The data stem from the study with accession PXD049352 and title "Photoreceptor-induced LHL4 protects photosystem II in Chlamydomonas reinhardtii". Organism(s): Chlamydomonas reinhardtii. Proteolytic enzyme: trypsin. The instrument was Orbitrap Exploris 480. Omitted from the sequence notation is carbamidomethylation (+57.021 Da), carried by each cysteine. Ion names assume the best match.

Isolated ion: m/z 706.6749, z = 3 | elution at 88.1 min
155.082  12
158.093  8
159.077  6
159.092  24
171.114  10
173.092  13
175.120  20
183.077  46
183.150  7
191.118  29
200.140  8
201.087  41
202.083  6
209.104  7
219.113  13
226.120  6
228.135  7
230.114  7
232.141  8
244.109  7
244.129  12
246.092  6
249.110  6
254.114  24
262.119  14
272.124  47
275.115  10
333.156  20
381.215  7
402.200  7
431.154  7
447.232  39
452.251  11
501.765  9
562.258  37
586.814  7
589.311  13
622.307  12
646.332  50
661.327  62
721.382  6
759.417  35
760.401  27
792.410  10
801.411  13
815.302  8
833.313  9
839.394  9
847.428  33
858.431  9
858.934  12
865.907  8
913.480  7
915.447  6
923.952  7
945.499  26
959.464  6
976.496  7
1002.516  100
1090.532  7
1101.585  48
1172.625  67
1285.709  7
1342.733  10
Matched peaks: 159.077: AS internal; 159.092: immonium W; 171.114: GI internal; 173.092: a2; 183.077: b2-H2O; 201.087: b2; 202.083: NS internal; 209.104: HA internal; 228.135: AVG internal; 244.109: GW internal; 244.129: a3; 246.092: MN internal; 254.114: b3-H2O; 272.124: b3; 381.215: y3; 452.251: y4; 501.765: y9++; 586.814: y11++; 589.311: y5; 646.332: y6; 759.417: y7; 792.410: y16-H2O++; 801.411: y16++; 815.302: b9-H2O; 833.313: b9; 858.431: y17++; 858.934: y17++ 13C; 915.447: y18-NH3++; 923.952: y18++; 945.499: y8; 959.464: y19++; 1002.516: y9; 1101.585: y10; 1172.625: y11; 1285.709: y12; 1342.733: y13
Candidate peptides:
  [+42.0106]-TGAMNSGDGIAVGWLGHASFK, strong
Elemental formula: C93H140N26O29S; Error: +1.3 ppm; Matched intensity: 62%; Cleavages seen: 15 of 20; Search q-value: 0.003; From protein: Photosystem II CP47 reaction center protein (psbB, P37255); Taxon: Chlamydomonas reinhardtii; Precursor neutral mass: 2117.003 Da; Order taken from the database: T1-G2, S6-D8, S19-K21